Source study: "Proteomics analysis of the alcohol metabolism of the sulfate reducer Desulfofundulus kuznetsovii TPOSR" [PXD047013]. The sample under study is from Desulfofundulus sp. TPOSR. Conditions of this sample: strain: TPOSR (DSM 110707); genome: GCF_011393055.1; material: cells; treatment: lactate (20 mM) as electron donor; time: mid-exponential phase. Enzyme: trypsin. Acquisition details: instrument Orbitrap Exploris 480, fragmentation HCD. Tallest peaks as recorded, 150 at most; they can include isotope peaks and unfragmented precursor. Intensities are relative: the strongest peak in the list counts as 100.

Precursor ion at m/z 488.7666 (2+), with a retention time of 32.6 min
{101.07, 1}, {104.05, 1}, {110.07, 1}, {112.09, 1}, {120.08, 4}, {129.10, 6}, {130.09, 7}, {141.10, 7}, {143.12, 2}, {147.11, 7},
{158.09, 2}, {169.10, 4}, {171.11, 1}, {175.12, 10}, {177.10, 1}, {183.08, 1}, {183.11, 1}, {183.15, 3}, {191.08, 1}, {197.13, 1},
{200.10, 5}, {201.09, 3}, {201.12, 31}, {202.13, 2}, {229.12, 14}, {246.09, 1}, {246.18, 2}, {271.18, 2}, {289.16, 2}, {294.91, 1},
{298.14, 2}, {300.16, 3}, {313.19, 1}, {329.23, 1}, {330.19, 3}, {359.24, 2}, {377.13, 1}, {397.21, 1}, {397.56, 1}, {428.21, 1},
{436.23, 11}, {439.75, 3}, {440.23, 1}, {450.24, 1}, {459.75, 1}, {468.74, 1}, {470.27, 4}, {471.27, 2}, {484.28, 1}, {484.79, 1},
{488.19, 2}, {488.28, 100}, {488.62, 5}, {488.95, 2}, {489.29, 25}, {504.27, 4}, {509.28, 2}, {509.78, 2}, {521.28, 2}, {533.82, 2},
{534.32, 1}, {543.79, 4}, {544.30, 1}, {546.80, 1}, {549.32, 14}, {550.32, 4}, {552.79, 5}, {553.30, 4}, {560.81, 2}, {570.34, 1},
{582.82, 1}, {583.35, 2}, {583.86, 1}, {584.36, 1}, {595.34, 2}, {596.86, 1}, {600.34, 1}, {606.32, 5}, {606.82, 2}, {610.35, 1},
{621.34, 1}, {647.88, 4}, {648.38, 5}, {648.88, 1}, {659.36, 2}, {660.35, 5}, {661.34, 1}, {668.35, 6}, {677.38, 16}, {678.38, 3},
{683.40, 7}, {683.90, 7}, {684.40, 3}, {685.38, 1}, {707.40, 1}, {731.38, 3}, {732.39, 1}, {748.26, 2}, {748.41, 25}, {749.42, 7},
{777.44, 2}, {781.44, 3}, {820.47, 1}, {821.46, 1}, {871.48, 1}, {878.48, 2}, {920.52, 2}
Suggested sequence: DLAQIFNR - 0.99
Modified residues: none | Calculated mass: 975.5138 Da | Error: +5.0 ppm | Backbone bonds with an ion: 6 of 7 | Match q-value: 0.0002 | Measured neutral mass: 975.519 Da
Ion assignments: imm Q 101.07, imm R-NH3 112.09, imm F 120.08, y1-NH3 158.09, y1 175.12, int(AQ) 200.10, a2 201.12, a2 M+1 202.13, b2 229.12, y2 289.16, b3 300.16, int(LAQ) 313.19, b4 428.21, y3 436.23, y4 549.32, y4 M+1 550.32, y5-NH3 660.35, y5 677.38, y5 M+1 678.38, y6-NH3 731.38, y6-NH3 M+1 732.39, y6 748.41, y6 M+1 749.42